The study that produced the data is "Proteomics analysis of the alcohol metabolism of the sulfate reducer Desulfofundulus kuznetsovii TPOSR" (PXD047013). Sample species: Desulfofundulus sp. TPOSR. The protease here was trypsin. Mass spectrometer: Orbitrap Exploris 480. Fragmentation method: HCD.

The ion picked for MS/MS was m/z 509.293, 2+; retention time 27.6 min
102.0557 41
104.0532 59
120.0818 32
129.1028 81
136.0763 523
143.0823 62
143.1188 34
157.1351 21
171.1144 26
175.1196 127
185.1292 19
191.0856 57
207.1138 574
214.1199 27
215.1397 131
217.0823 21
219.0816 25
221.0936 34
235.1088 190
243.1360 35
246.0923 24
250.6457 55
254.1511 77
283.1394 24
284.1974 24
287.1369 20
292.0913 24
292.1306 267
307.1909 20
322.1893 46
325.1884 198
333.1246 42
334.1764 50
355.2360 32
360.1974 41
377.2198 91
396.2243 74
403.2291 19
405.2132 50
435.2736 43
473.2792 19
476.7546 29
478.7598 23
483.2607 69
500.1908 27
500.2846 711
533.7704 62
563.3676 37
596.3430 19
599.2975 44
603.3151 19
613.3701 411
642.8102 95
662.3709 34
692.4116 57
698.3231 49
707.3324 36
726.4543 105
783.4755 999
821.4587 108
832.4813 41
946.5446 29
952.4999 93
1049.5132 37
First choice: AYGLLPVER (about even); or AYGILPVER (about even)
Marked peaks, taking the likeliest candidate:
* 102.06 = E immonium
* 136.08 = Y immonium
* 143.12 = internal-GL-CO
* 171.11 = internal-GL
* 175.12 = y1+
* 207.11 = a2+
* 221.09 = internal-YG
* 235.11 = b2+
* 250.65 = y4++
* 284.20 = internal-GLL
* 287.14 = y2-NH3+
* 292.13 = b3+
* 307.19 = y5++
* 334.18 = internal-YGL
* 377.22 = a4+
* 403.23 = y3+
* 405.21 = b4+
* 483.26 = y4-NH3+
* 500.28 = y4+
* 596.34 = y5-NH3+
* 613.37 = y5+
* 726.45 = y6+
* 783.48 = y7+
* 946.54 = y8+